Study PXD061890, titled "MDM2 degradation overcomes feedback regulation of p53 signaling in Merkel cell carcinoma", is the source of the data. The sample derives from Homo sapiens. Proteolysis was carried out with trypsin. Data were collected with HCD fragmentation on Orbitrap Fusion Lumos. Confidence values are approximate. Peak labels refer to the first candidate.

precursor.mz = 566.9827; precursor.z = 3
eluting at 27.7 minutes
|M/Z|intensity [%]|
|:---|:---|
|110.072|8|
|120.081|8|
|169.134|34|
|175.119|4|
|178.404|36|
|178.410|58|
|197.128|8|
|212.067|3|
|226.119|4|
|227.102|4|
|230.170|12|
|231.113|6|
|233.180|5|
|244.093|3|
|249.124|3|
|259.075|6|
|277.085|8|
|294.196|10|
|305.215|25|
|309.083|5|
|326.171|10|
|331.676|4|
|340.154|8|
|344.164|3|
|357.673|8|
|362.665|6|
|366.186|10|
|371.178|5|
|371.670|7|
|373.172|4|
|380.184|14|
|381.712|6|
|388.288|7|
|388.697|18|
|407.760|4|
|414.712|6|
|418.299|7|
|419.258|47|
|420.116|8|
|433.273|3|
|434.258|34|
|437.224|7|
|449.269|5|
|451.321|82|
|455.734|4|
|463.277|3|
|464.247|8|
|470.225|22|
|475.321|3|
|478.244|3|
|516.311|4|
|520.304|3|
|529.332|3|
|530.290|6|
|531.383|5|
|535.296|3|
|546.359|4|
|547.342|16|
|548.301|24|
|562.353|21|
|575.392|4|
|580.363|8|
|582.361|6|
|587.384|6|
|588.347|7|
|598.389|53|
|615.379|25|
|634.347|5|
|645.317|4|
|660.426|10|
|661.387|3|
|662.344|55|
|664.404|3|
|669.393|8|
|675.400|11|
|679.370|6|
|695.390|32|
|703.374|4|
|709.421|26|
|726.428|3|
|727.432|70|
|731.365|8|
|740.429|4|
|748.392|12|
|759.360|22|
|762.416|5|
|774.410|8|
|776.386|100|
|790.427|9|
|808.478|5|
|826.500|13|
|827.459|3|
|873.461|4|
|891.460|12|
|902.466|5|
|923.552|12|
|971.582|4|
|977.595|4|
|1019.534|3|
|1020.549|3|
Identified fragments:
y1 +K[TMTpro] 451.321
y2 +F 598.389
y3 +E 727.432
y4 +V 826.500
y5 +P 923.552
b1 +[TMTpro]-E 434.258
b2 +N 548.301
b3 +N 662.344
b4 +N 776.386
y3-H2O 709.421
b2-H2O 530.290
b3-NH3 645.317
b4-NH3 759.360
a2 520.304
a3 634.347
a4 748.392
PV-CO internal 169.134
PV internal 197.128
PVE internal 326.171
imm(F) 120.081
cleaved tag 305.215
Best hit: [TMTpro]-ENNNPVEFK[TMTpro] - confident, 99%
Formula: C63[13C]14H121N15[15N]4O23
Theoretical neutral mass: 1697.9234 Da
Error: +1.7 ppm
Explained intensity: 47%
Backbone bonds with an ion: 8 of 8
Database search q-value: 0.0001
Protein's organism: Homo sapiens